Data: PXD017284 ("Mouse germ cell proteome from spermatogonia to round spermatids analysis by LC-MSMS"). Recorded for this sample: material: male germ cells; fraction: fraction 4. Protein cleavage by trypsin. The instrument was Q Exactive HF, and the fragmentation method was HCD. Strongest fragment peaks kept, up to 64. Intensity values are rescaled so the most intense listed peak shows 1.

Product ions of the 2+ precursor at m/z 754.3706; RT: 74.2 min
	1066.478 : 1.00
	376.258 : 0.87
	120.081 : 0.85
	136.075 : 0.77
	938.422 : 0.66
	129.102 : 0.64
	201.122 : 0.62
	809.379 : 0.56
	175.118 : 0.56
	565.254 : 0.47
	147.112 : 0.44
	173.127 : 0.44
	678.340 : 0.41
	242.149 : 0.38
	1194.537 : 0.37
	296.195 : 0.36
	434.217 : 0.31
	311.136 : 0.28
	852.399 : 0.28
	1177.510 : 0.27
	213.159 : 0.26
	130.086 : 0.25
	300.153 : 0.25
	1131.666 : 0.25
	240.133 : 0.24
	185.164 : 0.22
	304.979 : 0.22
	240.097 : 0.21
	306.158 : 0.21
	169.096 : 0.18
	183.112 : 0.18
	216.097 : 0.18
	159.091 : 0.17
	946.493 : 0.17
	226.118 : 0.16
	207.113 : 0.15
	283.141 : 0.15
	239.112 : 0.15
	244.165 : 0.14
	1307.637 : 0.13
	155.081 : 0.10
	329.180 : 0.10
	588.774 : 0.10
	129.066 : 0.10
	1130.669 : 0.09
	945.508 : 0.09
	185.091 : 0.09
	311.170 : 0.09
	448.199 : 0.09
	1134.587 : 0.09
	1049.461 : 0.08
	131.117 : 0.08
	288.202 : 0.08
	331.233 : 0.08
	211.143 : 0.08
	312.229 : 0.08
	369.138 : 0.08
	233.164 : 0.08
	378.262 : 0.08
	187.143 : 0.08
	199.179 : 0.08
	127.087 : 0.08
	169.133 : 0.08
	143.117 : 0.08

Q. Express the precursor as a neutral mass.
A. (m/z − 1.00728) × 2 = 1506.727 Da.

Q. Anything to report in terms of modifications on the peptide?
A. No.

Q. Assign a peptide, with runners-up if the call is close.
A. LSLQQEMLMQMR, probability 0.99

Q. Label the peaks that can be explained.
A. [(175.118, "y1"), (306.158, "y2"), (434.217, "y3"), (565.254, "y4"), (678.340, "y5"), (809.379, "y6"), (938.422, "y7"), (1066.478, "y8"), (1194.537, "y9"), (201.122, "b2"), (1049.461, "y8-NH3"), (1177.510, "y9-NH3"), (183.112, "b2-H2O"), (296.195, "b3-H2O"), (173.127, "a2"), (242.149, "internal LQ"), (311.170, "internal SLQ-H2O"), (329.180, "internal SLQ")]

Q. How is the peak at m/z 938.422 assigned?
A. The peak at m/z 938.422 is y7: the last 7 residues (EMLMQMR), charge 1+.

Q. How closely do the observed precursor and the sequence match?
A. Error -6.0 ppm vs. calculated m/z 754.3751.